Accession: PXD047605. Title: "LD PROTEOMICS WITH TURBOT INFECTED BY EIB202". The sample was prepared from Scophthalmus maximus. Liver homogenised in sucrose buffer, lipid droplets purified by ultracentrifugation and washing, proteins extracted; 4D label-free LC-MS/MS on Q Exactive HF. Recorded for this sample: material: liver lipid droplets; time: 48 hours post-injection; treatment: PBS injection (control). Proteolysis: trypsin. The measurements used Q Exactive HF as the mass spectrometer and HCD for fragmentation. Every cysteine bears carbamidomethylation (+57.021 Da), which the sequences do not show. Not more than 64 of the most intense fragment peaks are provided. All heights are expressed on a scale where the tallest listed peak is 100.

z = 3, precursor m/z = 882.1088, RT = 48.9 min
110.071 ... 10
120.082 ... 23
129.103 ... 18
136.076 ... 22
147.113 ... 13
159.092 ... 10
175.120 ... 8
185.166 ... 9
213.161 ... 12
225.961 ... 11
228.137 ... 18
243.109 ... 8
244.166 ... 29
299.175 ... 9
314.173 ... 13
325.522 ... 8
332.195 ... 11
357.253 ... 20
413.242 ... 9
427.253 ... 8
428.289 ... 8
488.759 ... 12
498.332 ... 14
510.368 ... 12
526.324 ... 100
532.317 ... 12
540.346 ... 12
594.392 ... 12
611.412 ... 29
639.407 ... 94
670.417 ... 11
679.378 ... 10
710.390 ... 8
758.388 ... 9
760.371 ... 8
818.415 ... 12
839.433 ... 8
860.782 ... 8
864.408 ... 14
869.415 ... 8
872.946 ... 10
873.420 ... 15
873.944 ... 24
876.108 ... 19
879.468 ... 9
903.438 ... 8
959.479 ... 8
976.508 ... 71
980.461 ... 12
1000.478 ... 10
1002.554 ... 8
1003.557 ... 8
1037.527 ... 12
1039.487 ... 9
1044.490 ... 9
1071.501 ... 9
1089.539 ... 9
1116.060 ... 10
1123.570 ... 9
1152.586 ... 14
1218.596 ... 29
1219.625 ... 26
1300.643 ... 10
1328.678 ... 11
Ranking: {"VQASGPGLEASGCLVNQPAEFTVNAK": "good"}
Monoisotopic mass: 2643.2963 Da
Bonds covered: 11 of 25
Neutral mass: 2643.305 Da
Order not shown by the fragments: V1-Q2, S4-L8, A10-V15, N16-Q17, A19-E20, T22-V23, N24-A25
Peaks accounted for: 120.082 [imm(F)], 129.103 [y(1)-H2O], 147.113 [y(1)], 228.137 [b(2)], 299.175 [b(3)], 314.173 [internal-LEA], 332.195 [y(3)], 488.759 [y(9)^2], 532.317 [y(5)], 679.378 [y(6)], 710.390 [b(8)], 839.433 [b(9)], 876.108 [prec-H2O^3], 879.468 [y(8)], 903.438 [y(17)^2], 959.479 [y(9)-NH3], 976.508 [y(9)], 980.461 [b(11)-NH3], 1044.490 [y(20)-NH3^2], 1218.596 [y(11)], 1300.643 [y(12)-NH3]